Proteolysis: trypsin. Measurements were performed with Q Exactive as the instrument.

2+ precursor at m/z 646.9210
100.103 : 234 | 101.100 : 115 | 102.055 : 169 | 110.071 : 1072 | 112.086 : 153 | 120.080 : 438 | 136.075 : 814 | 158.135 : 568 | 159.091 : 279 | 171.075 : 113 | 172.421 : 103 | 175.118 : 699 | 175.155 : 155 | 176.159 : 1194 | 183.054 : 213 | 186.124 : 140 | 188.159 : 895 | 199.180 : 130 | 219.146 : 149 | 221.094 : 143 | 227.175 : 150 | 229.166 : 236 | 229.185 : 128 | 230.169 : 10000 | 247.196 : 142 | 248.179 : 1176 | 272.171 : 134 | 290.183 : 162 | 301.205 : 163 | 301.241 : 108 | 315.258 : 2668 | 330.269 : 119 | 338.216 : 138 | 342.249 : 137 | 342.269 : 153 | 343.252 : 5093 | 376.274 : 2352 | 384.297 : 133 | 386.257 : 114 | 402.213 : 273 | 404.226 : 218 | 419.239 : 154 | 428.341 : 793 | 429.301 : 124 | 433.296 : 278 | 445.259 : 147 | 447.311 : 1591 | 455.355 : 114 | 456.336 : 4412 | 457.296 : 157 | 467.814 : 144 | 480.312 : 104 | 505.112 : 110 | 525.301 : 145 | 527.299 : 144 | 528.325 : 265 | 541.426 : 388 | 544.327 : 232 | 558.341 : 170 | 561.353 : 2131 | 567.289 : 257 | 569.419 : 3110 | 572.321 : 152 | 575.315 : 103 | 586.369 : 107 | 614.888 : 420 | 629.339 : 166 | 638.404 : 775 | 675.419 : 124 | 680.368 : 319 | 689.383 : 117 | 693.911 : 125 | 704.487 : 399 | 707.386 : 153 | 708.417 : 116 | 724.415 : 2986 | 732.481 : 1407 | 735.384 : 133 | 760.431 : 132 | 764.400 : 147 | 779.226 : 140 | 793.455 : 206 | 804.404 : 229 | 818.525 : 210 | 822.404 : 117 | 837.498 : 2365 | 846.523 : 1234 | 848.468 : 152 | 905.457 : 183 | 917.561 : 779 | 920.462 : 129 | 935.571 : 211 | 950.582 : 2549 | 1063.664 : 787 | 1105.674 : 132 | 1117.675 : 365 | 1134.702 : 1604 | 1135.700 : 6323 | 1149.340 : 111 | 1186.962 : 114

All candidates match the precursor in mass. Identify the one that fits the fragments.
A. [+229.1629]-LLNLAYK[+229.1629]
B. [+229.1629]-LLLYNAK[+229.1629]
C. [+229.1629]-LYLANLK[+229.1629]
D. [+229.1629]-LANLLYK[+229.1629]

Choose B, [+229.1629]-LLLYNAK[+229.1629].

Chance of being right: 0.99
What each peak is: {"immonium Y": 136.075, "int. LL-CO": 199.180, "int. LL": 227.175, "whole tag": 230.169, "a1": 315.258, "b1": 343.252, "y1": 376.274, "a2": 428.341, "y2-H2O": 429.301, "y2": 447.311, "b2": 456.336, "a3": 541.426, "y3-NH3": 544.327, "y3": 561.353, "b3": 569.419, "p-NH3++": 638.404, "a4": 704.487, "y4-NH3": 707.386, "y4": 724.415, "b4": 732.481, "a5": 818.525, "y5": 837.498, "b5": 846.523, "b6": 917.561, "y6": 950.582}